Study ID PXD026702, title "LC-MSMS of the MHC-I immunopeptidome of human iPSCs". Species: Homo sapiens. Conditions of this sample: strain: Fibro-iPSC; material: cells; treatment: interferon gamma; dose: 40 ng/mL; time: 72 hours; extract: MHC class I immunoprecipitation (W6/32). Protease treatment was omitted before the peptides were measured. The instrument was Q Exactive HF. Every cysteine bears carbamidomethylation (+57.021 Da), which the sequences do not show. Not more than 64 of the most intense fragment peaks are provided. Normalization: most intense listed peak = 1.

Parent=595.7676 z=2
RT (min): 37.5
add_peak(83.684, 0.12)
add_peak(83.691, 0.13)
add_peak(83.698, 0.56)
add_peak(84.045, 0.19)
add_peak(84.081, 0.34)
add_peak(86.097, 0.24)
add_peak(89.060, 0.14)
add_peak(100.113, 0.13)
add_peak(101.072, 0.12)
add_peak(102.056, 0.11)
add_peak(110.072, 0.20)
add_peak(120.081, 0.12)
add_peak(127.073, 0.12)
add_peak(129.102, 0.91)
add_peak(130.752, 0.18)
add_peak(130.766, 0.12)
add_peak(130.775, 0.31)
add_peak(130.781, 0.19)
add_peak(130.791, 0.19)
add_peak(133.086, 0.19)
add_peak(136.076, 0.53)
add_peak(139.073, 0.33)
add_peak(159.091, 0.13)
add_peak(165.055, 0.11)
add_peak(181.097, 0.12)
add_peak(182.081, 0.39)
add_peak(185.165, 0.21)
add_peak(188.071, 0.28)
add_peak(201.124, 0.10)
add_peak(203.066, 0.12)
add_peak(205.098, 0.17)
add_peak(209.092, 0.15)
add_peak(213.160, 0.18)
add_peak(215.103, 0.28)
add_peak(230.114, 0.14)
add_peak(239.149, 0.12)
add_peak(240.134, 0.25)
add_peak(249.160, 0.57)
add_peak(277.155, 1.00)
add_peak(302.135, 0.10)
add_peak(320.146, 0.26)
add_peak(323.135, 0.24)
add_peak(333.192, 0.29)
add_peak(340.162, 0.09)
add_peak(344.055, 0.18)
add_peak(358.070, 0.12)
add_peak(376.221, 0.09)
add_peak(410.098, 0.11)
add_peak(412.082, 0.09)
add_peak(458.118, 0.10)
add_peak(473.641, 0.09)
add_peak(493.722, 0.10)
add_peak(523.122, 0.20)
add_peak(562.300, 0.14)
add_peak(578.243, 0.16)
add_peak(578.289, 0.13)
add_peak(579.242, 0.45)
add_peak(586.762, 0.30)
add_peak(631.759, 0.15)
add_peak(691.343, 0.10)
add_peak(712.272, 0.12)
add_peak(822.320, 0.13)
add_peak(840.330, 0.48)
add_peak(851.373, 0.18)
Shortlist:
- QPNCETQKW, 99%
Mods: only the fixed ones
Elemental formula: C50H75N15O17S
Monoisotopic mass: 1189.5186 Da
Error: +1.7 ppm
Protein: Histone-lysine N-methyltransferase, H3 lysine-36 specific (NSD1, Q96L73)
Location: 2024-2032
Measured neutral mass: 1189.521 Da
Residues the ladder does not order: Q1-N3, T6-Q7
Fragment annotation:
add_peak(83.684, 0.12) = ?
add_peak(83.691, 0.13) = ?
add_peak(83.698, 0.56) = ?
add_peak(84.045, 0.19) = immonium E-H2O
add_peak(84.081, 0.34) = immonium K-NH3
add_peak(86.097, 0.24) = ?
add_peak(89.060, 0.14) = ?
add_peak(100.113, 0.13) = ?
add_peak(101.072, 0.12) = a1
add_peak(102.056, 0.11) = immonium E
add_peak(110.072, 0.20) = ?
add_peak(120.081, 0.12) = ?
add_peak(127.073, 0.12) = ?
add_peak(129.102, 0.91) = ?
add_peak(130.752, 0.18) = ?
add_peak(130.766, 0.12) = ?
add_peak(130.775, 0.31) = ?
add_peak(130.781, 0.19) = ?
add_peak(130.791, 0.19) = ?
add_peak(133.086, 0.19) = ?
add_peak(136.076, 0.53) = ?
add_peak(139.073, 0.33) = ?
add_peak(159.091, 0.13) = immonium W
add_peak(165.055, 0.11) = ?
add_peak(181.097, 0.12) = ?
add_peak(182.081, 0.39) = ?
add_peak(185.165, 0.21) = ?
add_peak(188.071, 0.28) = ?
add_peak(201.124, 0.10) = ?
add_peak(203.066, 0.12) = ?
add_peak(205.098, 0.17) = y1
add_peak(209.092, 0.15) = b2-NH3
add_peak(213.160, 0.18) = ?
add_peak(215.103, 0.28) = ?
add_peak(230.114, 0.14) = ?
add_peak(239.149, 0.12) = ?
add_peak(240.134, 0.25) = ?
add_peak(249.160, 0.57) = ?
add_peak(277.155, 1.00) = ?
add_peak(302.135, 0.10) = ?
add_peak(320.146, 0.26) = ?
add_peak(323.135, 0.24) = b3-NH3
add_peak(333.192, 0.29) = y2
add_peak(340.162, 0.09) = b3
add_peak(344.055, 0.18) = ?
add_peak(358.070, 0.12) = ?
add_peak(376.221, 0.09) = ?
add_peak(410.098, 0.11) = ?
add_peak(412.082, 0.09) = ?
add_peak(458.118, 0.10) = ?
add_peak(473.641, 0.09) = ?
add_peak(493.722, 0.10) = b8 2+
add_peak(523.122, 0.20) = ?
add_peak(562.300, 0.14) = y4
add_peak(578.243, 0.16) = ?
add_peak(578.289, 0.13) = ?
add_peak(579.242, 0.45) = ?
add_peak(586.762, 0.30) = precursor-H2O 2+
add_peak(631.759, 0.15) = ?
add_peak(691.343, 0.10) = y5
add_peak(712.272, 0.12) = b6-H2O
add_peak(822.320, 0.13) = ?
add_peak(840.330, 0.48) = b7-H2O
add_peak(851.373, 0.18) = y6